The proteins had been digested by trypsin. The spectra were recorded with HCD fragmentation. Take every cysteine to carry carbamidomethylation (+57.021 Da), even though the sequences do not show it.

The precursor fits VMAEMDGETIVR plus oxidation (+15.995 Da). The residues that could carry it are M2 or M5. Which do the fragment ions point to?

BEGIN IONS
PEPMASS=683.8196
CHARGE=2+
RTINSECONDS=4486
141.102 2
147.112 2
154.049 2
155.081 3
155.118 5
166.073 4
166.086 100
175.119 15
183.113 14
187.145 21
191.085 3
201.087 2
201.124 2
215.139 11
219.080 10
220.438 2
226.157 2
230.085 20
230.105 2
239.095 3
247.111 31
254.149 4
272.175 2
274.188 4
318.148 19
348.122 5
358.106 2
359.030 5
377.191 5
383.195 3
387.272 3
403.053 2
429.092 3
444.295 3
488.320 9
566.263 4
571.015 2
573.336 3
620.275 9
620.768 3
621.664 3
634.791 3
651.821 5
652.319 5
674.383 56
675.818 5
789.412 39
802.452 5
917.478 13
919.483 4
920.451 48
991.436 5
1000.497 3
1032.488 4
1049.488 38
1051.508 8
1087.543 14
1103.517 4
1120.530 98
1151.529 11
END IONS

The peptide is VM(ox)AEMDGETIVR, with the modification on M2. Supporting ion data: y8 at 920.451, y9 at 1049.488 and y10 at 1120.530. Fit: M2, not M5.

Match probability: 99%
Explained peaks: 175.119 y1 +R | 274.188 y2 +V | 387.272 y3 +I | 488.320 y4 +T | 674.383 y6 +GE | 789.412 y7 +D | 920.451 y8 +M | 1049.488 y9 +E | 1120.530 y10 +A | 247.111 b2 +VM(ox) | 318.148 b3 +A | 183.113 b2-64 | 254.149 b3-64 | 383.195 b4-64 | 651.821 precursor-64^2 | 187.145 internal TI-28 | 191.085 internal M(ox)A-28 | 201.087 internal AE | 215.139 internal TI | 219.080 internal M(ox)A | 348.122 internal M(ox)AE | 652.319 precursor-64^2 M+1